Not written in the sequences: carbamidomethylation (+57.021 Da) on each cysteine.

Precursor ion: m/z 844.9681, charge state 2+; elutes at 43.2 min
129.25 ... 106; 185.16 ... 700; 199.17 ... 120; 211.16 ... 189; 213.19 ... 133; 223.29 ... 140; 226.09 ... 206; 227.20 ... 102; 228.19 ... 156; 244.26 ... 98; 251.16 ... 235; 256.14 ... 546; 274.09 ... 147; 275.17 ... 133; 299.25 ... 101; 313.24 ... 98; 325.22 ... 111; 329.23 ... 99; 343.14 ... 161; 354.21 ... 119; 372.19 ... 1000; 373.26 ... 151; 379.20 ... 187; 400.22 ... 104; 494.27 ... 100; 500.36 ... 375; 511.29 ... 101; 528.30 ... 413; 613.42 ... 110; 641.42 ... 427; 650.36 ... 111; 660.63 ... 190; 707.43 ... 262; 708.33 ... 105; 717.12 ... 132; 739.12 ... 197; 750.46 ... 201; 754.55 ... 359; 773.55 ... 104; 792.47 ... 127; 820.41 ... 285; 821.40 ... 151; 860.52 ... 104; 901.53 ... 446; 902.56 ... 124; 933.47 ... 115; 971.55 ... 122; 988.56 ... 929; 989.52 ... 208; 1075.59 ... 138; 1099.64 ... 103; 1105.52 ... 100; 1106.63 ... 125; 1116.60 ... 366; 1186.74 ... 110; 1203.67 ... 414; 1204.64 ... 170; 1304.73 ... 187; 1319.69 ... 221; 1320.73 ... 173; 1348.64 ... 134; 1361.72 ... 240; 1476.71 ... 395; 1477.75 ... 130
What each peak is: y2 = 275.17, y3 = 372.19, y4 = 528.30, y5 = 641.42, y6 = 754.55, y7 = 901.53, y8 = 988.56, y9 = 1116.60, y10 = 1203.67, y11 = 1304.73, y12 = 1361.72, y13 = 1476.71, y13²⁺ = 739.12, b2 = 213.19, y3-H2O = 354.21, y4-NH3 = 511.29, y8-NH3 = 971.55, y9-NH3 = 1099.64, a2 = 185.16, y3 13C = 373.26, y7 13C = 902.56, y8 13C = 989.52, y10 13C = 1204.64, y13 13C = 1477.75
Assignment: LVN(+0.98)GTSQSFIIRPQK, probability 0.40 or anything else, probability 0.60

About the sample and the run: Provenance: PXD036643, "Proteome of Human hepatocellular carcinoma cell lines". Taxon: Homo sapiens. Conditions of this sample: run type: fraction series; strain: HCCLM3; material: cultured cells; health: hepatocellular carcinoma; medium: DMEM with 10% fetal bovine serum; extract: whole-cell lysate tryptic peptides, high-pH reversed-phase fractionated; fraction: 6. Protease for the digest: trypsin. Fragmentation: HCD; instrument: Q Exactive HF. Fragment masses are of low resolution, good to about 0.5 m/z.